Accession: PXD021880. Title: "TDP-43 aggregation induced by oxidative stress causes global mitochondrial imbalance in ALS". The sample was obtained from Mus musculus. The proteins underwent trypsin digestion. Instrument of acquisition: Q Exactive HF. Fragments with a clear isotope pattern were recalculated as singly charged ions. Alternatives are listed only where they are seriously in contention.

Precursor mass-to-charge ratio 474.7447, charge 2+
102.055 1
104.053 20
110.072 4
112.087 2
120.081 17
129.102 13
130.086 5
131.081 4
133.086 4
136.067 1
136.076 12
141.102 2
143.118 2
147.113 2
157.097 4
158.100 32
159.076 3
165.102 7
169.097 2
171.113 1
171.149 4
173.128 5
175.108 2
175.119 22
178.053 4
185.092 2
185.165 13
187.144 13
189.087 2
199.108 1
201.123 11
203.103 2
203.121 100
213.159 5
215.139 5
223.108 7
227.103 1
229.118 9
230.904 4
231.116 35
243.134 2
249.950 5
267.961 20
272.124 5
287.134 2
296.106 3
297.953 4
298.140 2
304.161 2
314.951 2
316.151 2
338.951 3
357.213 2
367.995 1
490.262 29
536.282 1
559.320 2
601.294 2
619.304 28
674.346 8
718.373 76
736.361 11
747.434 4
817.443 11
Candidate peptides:
1) MVVESVER | 99%
PTMs: none
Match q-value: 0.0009
Protein match: NGFI-A-binding protein 2 (Nab2, Q61127)
Taxon: Mus musculus
Observed mass: 947.475 Da
Order taken from the database: S5-V6
Fragment annotation: 102.055 [immonium E]; 104.053 [immonium M]; 112.087 [immonium R-NH3]; 175.119 [y1]; 201.123 [internal VE-CO]; 203.121 [a2]; 229.118 [internal VE]; 231.116 [b2]; 287.134 [y2-NH3]; 298.140 [internal VES-H2O]; 304.161 [y2]; 316.151 [internal VES]; 490.262 [y4]; 601.294 [y5-H2O]; 619.304 [y5]; 718.373 [y6]; 817.443 [y7]